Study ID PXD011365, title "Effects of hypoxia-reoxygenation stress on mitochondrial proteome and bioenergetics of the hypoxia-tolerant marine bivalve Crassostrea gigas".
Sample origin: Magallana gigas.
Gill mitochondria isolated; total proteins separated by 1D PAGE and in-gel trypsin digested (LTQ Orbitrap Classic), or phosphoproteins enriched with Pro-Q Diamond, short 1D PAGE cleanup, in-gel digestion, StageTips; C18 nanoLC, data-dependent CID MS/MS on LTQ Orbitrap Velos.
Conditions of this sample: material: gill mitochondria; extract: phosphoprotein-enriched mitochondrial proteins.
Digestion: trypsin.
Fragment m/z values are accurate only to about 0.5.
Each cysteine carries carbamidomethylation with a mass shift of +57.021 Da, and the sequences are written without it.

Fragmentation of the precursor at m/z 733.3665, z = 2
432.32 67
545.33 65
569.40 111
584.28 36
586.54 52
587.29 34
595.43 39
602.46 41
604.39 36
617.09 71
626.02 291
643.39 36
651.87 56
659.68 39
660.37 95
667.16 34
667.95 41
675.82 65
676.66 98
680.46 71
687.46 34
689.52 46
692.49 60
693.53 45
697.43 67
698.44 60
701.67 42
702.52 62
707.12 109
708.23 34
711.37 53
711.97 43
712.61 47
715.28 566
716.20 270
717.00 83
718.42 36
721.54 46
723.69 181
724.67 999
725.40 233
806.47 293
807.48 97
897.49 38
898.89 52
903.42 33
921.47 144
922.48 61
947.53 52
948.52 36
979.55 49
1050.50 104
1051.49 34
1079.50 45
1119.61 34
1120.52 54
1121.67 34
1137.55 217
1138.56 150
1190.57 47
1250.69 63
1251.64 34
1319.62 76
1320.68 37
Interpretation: NTLSEDNFLREK
Estimated confidence: confident
Modifications: none | Chemical formula: C62H100N18O23 | Theoretical neutral mass: 1464.7209 Da | Precursor mass error: -1.7 ppm | Intensity explained: 51% | Bonds covered: 10 of 11 | Precursor neutral mass: 1464.718 Da | Residues the ladder does not order: F8-L9
Explained peaks: 432.32 (y3); 692.49 (y5); 806.47 (y6); 921.47 (y7); 1050.50 (y8); 1137.55 (y9); 569.40 (y9 2+); 1250.69 (y10); 626.02 (y10 2+); 676.66 (y11 2+); 660.37 (b6); 1190.57 (b10); 1319.62 (b11); 1119.61 (y9-H2O); 1120.52 (y9-NH3); 724.67 (p-H2O 2+); 807.48 (y6 13C); 922.48 (y7 13C); 1051.49 (y8 13C); 1121.67 (y9-NH3 13C); 1138.56 (y9 13C); 1251.64 (y10 13C); 1320.68 (b11 13C)